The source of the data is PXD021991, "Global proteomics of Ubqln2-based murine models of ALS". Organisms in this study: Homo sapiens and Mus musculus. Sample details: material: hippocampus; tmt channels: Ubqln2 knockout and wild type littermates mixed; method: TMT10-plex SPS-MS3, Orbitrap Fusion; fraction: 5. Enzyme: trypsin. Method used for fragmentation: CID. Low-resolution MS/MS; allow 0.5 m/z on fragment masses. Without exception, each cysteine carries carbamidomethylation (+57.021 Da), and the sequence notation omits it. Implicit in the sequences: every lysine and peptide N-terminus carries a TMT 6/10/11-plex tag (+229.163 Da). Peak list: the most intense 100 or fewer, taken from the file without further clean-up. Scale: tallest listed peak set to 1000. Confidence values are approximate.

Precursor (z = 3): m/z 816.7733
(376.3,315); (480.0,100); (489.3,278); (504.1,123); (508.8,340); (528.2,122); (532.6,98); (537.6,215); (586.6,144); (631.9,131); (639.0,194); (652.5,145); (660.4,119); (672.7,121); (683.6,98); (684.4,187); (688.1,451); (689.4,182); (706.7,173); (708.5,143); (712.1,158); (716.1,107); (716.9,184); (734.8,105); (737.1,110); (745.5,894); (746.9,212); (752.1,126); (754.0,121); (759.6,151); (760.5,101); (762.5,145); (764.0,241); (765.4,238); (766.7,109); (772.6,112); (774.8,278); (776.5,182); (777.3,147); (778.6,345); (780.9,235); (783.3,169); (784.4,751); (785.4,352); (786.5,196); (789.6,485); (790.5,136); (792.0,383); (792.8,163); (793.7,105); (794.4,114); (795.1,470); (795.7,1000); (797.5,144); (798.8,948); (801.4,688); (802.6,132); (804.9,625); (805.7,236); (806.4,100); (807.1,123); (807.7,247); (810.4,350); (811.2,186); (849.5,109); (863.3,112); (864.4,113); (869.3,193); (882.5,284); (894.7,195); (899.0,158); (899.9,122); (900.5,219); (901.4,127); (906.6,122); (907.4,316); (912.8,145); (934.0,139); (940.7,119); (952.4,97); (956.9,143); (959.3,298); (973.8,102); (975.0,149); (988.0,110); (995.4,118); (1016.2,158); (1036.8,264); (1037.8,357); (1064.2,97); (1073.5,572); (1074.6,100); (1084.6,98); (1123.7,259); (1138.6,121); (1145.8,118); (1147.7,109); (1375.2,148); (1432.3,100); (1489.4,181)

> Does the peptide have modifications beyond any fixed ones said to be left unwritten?
Negative.

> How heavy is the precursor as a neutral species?
In daltons, 2447.298, from (m/z − 1.00728) × 3.

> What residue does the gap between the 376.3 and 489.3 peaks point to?
The match is leucine or isoleucine (L/I): gap 113.0, residue mass 113.1.

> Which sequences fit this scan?
SLTSSSLQGGEVGGPDSGNLK
Confidence: secure
Also possible: nothing close

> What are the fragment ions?
  745.5 b14²⁺
  1073.5 y9
  688.1 b12²⁺
  508.8 y8²⁺
  376.3 y1
  959.3 y7 or y18²⁺
  489.3 y2
  639.0 b11²⁺
  716.9 b13²⁺
  708.5 y13²⁺
  660.4 y4
  772.6 y14²⁺
  1074.6 y9 isotope

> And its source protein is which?
KAT8 regulatory NSL complex subunit 1 (Kansl1, Q80TG1, Mus musculus), residues 182 to 202.